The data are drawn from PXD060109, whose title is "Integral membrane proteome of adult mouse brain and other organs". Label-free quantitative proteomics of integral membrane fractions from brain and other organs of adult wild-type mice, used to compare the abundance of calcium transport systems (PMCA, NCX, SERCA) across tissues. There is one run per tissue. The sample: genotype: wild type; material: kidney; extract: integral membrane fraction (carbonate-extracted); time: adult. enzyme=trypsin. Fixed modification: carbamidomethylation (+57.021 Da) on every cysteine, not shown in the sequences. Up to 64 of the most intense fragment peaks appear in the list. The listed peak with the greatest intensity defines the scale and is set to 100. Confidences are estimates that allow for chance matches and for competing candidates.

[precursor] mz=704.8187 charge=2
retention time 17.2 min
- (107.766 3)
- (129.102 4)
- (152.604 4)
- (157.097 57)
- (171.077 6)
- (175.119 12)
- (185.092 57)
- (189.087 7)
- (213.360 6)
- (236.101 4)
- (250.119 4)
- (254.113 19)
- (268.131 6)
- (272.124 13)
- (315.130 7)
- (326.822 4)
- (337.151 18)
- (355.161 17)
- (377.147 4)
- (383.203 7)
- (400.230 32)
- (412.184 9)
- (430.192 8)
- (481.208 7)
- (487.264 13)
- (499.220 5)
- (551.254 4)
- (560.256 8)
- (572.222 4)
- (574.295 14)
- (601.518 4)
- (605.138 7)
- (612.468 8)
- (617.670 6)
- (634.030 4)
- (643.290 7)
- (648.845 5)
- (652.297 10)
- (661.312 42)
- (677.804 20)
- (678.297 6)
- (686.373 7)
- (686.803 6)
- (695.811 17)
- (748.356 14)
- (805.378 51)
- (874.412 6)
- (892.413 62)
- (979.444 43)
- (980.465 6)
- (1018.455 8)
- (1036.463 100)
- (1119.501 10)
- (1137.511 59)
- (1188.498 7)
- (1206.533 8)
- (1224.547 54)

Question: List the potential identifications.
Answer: SPSTGSSGSSSSPGAR (0.99)

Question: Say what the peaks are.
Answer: [(157.097, "a2"), (171.077, "int(ST-H2O)"), (175.119, "y1"), (185.092, "b2"), (189.087, "int(ST)"), (254.113, "b3-H2O"), (272.124, "b3"), (355.161, "b4-H2O"), (383.203, "y4-NH3"), (400.230, "y4"), (412.184, "b5-H2O"), (430.192, "b5"), (487.264, "y5"), (499.220, "b6-H2O"), (560.256, "y13-H2O^2"), (574.295, "y6"), (652.297, "y15-H2O^2"), (661.312, "y15^2"), (695.811, "precursor-H2O^2"), (748.356, "y8"), (805.378, "y9"), (874.412, "y10-H2O"), (892.413, "y10"), (979.444, "y11"), (1018.455, "y12-H2O"), (1036.463, "y12"), (1119.501, "y13-H2O"), (1137.511, "y13"), (1206.533, "y14-H2O"), (1224.547, "y14")]